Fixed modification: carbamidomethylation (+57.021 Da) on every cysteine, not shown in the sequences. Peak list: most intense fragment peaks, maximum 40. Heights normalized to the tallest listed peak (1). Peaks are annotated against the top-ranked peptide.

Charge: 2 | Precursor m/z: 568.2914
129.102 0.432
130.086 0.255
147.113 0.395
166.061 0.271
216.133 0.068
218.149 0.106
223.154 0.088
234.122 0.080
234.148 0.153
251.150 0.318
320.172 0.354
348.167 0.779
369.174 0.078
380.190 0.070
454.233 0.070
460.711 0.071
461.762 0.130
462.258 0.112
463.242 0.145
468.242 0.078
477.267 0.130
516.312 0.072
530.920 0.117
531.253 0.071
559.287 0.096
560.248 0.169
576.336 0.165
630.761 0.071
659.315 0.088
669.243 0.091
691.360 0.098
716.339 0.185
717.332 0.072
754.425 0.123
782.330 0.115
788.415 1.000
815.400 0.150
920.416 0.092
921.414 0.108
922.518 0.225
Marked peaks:
ion	m/z
y1 +K	147.11
y2 +S	234.15
y5 +GVS	477.27
y6 +V	576.34
y7 +D	691.36
y8 +P	788.42
y9++ +H	463.24
b3 +(pyro)-QVH	348.17
b5 +PD	560.25
b6 +V	659.32
b7 +G	716.34
b8 +V	815.40
y1-H2O	129.10
y1-NH3	130.09
y2-H2O	216.13
y9-H2O++	454.23
a3	320.17
p-H2O++	559.29
internal PDVG	369.17
internal PDVGV	468.24
Match: (pyro)-QVHPDVGVSSK
Chance of being right: 99%
Modified residues: cyclisation to pyroglutamate on the N-terminus; Formula: C49H78N14O17; Theoretical neutral mass: 1134.5669 Da; Precursor error: +1.2 ppm; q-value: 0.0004; Observed mass: 1134.568 Da

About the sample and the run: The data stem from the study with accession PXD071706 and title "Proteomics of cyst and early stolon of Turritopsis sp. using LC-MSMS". Conditions of this sample: organism: Turritopsis sp; material: early stolon; treatment: mechanical injury. Proteins were cut into peptides with trypsin. Acquisition details: instrument LTQ Orbitrap, fragmentation HCD.